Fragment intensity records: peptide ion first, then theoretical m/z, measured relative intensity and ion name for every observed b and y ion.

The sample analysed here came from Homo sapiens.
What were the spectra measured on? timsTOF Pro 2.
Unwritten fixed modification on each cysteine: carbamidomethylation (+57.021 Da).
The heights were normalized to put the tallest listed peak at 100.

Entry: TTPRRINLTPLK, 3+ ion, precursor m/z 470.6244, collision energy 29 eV
306.682 18 (b5++), 357.250 8 (y3+)
420.246 34 (b7++), 456.257 14 (b4+)
458.297 12 (y4+), 476.788 59 (b8++)
527.312 100 (b9++), 575.838 31 (b10++)
604.385 22 (y10++), 612.358 4 (b5+)
632.380 27 (b11++), 654.909 19 (y11++)
725.442 4 (b6+), 798.508 9 (y7+)
839.485 2 (b7+), 1150.669 9 (b10+)

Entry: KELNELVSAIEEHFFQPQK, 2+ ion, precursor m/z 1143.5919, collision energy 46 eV
372.224 100 (y3+), 614.314 71 (b5+)
647.351 39 (y5+), 794.420 81 (y6+)
931.478 70 (y7+), 1189.564 14 (y9+)
1302.648 46 (y10+), 1355.705 33 (b12+)
1460.717 64 (y12+), 1492.764 40 (b13+)

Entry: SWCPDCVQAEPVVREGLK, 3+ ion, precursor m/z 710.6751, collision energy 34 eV
274.119 48 (b2+), 434.149 69 (b3+)
446.261 2 (y4+), 449.279 18 (y8++)
549.319 26 (y10++), 613.349 39 (y11++)
646.229 22 (b5+), 662.883 33 (y12++)
701.430 19 (y6+), 742.898 27 (y13++)
800.412 16 (y14++), 800.499 16 (y7+)
806.260 32 (b6+), 848.938 100 (y15++)
897.552 20 (y8+), 905.328 9 (b7+)
928.953 91 (y16++), 1026.594 24 (y9+)
1033.387 14 (b8+), 1097.631 17 (y10+)
1225.690 13 (y11+), 1233.466 11 (b10+)
1324.758 6 (y12+)

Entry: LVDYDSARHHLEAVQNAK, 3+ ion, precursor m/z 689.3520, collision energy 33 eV
491.250 44 (b4+), 559.320 33 (y5+)
597.786 100 (b10++), 606.277 50 (b5+)
630.357 70 (y6+), 693.309 37 (b6+)
754.368 65 (b13++), 759.400 87 (y7+)
764.346 44 (b7+), 788.403 89 (y14++)
872.484 42 (y8+), 927.448 79 (y16++)
976.982 83 (y17++), 1009.543 32 (y9+)
1057.506 48 (b9+), 1194.565 77 (b10+)

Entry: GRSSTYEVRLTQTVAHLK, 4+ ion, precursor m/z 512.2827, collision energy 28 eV
301.162 43 (b3+), 388.194 49 (b4+)
391.177 45 (b7++), 397.256 74 (y3+)
468.293 44 (y4+), 489.242 78 (b5+)
518.762 100 (b9++), 567.361 80 (y5+)
575.304 58 (b10++), 583.854 49 (y10++)
625.828 58 (b11++), 633.388 41 (y11++)
652.305 16 (b6+), 668.409 39 (y6+)
689.857 75 (b12++), 697.909 50 (y12++)
740.381 55 (b13++), 779.441 44 (y13++)
781.348 32 (b7+), 796.468 34 (y7+)
825.434 58 (b15++), 880.416 50 (b8+)
897.515 41 (y8+), 1010.599 37 (y9+)

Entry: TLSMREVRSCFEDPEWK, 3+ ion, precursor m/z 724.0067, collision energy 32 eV
333.192 80 (y2+), 559.287 81 (y4+)
677.298 100 (y10++), 718.355 63 (b6+)
726.832 63 (y11++), 806.366 88 (b13++)
817.424 71 (b7+), 919.414 69 (b15++)
973.525 41 (b8+), 1012.454 29 (b16++)

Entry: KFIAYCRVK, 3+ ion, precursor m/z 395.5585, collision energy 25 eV
281.660 29 (y4++), 363.192 26 (y5++)
389.255 16 (b3+), 398.710 42 (y6++)
402.282 23 (y3+), 455.252 38 (y7++)
460.292 19 (b4+), 528.787 39 (y8++)
562.313 68 (y4+), 725.376 67 (y5+)
796.413 100 (y6+), 909.497 29 (y7+)

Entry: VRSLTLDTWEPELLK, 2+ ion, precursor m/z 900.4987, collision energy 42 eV
599.376 81 (y5+), 728.419 100 (y6+)
785.452 67 (b7+), 1015.546 63 (y8+)
1072.579 74 (b9+), 1201.621 54 (b10+)
1427.717 25 (b12+)